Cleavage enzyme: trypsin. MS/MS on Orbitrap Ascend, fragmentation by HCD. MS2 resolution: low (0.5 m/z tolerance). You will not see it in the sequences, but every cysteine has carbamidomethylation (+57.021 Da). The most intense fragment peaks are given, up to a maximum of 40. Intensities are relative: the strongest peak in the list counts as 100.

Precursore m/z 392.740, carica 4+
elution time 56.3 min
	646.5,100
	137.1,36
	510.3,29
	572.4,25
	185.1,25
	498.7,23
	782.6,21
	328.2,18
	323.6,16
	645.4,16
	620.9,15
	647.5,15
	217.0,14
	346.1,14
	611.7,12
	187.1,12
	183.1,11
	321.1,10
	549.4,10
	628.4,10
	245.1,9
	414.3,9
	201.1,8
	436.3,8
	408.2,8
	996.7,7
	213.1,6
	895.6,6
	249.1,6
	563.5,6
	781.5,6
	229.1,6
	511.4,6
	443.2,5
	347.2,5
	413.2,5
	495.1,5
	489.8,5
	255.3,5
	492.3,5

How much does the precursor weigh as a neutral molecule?
Using (m/z − 1.00728) × 4, the mass is 1566.931 Da.

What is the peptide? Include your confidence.
#1 VLDPFTIK(+8)PLDR(+10)K(+8) [near certain, 99%]

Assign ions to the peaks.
{"y2": 321.1, "y3": 436.3, "y4": 549.4, "y5": 646.5, "y6": 782.6, "y7": 895.6, "y8": 996.7, "y8^2+": 498.7, "y10^2+": 620.9, "y10^3+": 414.3, "b2": 213.1, "b3": 328.2, "b9^2+": 510.3, "y1-18": 137.1, "y5-18": 628.4, "y8-18^2+": 489.8, "y9-18^2+": 563.5, "b5 or y9^2+": 572.4, "y5 M+1": 647.5}

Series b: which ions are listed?
b2, b3 and b9.

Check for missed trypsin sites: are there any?
The peptide contains none.

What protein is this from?
Transketolase (TKT, P29401), residues 531 to 543.

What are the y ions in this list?
y2, y3, y4, y5, y6, y7, y8 and y10.